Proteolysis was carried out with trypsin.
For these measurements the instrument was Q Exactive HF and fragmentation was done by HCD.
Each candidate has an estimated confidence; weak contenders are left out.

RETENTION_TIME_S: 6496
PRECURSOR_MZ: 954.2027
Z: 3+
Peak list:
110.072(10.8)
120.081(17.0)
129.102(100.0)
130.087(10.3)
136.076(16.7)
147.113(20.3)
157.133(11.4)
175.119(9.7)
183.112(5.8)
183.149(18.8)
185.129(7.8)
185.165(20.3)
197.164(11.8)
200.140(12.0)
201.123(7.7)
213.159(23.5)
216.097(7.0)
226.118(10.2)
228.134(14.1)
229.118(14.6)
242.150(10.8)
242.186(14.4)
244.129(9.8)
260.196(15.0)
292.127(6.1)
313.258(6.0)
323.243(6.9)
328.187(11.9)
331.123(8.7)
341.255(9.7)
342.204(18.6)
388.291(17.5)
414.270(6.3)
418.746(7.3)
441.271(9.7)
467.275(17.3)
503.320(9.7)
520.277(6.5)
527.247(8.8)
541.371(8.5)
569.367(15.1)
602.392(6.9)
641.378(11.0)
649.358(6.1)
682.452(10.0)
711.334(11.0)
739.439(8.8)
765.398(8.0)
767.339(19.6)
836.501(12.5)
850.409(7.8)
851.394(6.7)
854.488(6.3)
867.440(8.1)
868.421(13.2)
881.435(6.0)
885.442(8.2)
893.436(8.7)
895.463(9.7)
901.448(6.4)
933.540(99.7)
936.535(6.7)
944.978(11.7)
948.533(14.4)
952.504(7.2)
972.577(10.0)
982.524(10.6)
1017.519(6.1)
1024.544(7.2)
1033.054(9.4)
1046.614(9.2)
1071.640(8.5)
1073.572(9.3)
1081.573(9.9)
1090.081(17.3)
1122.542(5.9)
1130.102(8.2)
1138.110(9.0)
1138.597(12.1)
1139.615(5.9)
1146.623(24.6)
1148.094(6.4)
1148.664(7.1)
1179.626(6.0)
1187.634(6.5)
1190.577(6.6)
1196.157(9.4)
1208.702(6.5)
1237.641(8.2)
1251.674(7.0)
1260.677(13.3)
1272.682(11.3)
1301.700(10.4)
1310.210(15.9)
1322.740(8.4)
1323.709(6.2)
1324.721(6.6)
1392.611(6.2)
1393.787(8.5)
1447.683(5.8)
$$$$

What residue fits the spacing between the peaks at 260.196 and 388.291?
The gap amounts to 128.095; the matching residue is lysine (K) at residue mass 128.095.

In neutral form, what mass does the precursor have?
2859.586 Da, found by subtracting 1.00728 from the m/z and multiplying the difference by 3.

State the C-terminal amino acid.
Lysine, K.

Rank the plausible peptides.
1. KIVEVLNTNTQNLANHVQEIVDKLK (firm, 98%)

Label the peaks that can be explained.
y1-H2O (129.102); y20²⁺ (1146.623); y1 (147.113); int(IVE) (342.204); y3 (388.291); y19²⁺ (1090.081); y23²⁺ (1310.210); b5 (569.367); y2 (260.196); precursor-NH3³⁺ (948.533); b2 (242.186); y22²⁺ (1260.677); int(VEV) (328.187); immonium H (110.072); y17²⁺ (982.524); y23-NH3²⁺ (1301.700); y1-NH3 (130.087); b6 (682.452); y8 (972.577); y19-NH3²⁺ (1081.573); b3 (341.255); int(IVEV) (441.271); y4 (503.320); y21²⁺ (1196.157); y18²⁺ (1033.054); b19²⁺ (1073.572); y20-NH3²⁺ (1138.110); a5 (541.371); y12 (1393.787); y9 (1071.640); y11 (1322.740); b20²⁺ (1130.102); y18-NH3²⁺ (1024.544); y22-H2O²⁺ (1251.674); y5 (602.392); b3-H2O (323.243); y21-NH3²⁺ (1187.634); y10 (1208.702); b21²⁺ (1179.626); a3 (313.258)